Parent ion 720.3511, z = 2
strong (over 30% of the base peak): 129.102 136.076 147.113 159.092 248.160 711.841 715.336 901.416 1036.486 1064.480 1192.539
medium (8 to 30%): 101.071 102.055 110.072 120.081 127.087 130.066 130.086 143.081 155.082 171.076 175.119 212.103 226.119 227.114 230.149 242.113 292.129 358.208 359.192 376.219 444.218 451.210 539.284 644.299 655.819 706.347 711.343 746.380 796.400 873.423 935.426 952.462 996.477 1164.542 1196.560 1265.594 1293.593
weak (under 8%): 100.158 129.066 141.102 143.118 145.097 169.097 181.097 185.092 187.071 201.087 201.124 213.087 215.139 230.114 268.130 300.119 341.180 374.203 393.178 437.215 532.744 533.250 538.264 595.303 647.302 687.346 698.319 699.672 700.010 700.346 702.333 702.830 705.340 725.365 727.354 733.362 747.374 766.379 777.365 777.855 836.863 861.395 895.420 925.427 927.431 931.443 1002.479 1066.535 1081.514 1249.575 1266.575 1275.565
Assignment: SRAEAEAWYQTK
Probability correct: 0.99
Modifications: none
Precursor mass error: +2.5 ppm
Share of listed intensity explained: 70%
Precursor neutral mass: 1438.688 Da
Annotation:
- Q immonium, 101.071
- E immonium, 102.055
- y1-H2O+, 129.102
- y1-NH3+, 130.086
- Y immonium, 136.076
- y1+, 147.113
- W immonium, 159.092
- int. AE, 201.087
- int. QT-H2O, 212.103
- b2-NH3+, 227.114
- int. QT, 230.114
- y2-H2O+, 230.149
- y2+, 248.160
- int. YQ, 292.129
- y3-H2O+, 358.208
- y3-NH3+, 359.192
- y3+, 376.219
- int. YQT, 393.178
- b4+, 444.218
- b8++, 451.210
- b9++, 532.744
- b9++ isotope, 533.250
- y4+, 539.284
- b6+, 644.299
- b11++, 647.302
- a7+, 687.346
- prec-H2O++, 711.343
- prec-NH3++, 711.841
- b7+, 715.336
- y5+, 725.365
- y6+, 796.400
- a8+, 873.423
- b8+, 901.416
- y8+, 996.477
- a9+, 1036.486
- b9+, 1064.480
- a10+, 1164.542
- b10+, 1192.539
- y10+, 1196.560
- a11+, 1265.594
- b11-H2O+, 1275.565
- b11+, 1293.593

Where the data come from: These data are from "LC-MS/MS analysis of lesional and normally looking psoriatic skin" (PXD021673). The origin of the sample is Homo sapiens. Conditions of this sample: material: healthy skin; clinical group: healthy volunteer. Digestion: trypsin. For these measurements the instrument was Q Exactive and fragmentation was done by HCD.